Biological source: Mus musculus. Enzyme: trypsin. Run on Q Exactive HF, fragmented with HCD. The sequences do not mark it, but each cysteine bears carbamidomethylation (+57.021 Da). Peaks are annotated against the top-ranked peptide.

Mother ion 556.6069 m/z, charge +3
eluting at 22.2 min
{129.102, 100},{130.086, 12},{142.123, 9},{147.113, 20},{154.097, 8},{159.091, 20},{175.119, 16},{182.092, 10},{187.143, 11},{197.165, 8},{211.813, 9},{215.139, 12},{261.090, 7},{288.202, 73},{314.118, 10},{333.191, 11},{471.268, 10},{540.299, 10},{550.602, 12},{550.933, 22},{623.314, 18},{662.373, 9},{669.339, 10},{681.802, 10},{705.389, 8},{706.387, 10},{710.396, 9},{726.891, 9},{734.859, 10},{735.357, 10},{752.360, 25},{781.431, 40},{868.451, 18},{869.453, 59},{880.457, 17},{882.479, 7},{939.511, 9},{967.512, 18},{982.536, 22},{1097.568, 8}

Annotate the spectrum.
y2 288.202, y6 752.360, parent-NH3³⁺ 550.933, y5 623.314, y7 880.457, y1 175.119, parent-H2O³⁺ 550.602, y11²⁺ 669.339, y9²⁺ 540.299, b2-H2O 182.092, y12²⁺+i 735.357, y12²⁺ 734.859, b12-H2O²⁺ 681.802, b3-NH3 314.118

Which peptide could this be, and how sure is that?
QAMEEAKKEGYDLR (99%)

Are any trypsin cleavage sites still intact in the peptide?
Missed after K7 and K8; count 2.

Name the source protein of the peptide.
Nebulin (Neb, A0A571BF58), residues 3484 to 3497.

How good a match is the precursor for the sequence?
Error +0.2 ppm vs. calculated m/z 556.6068.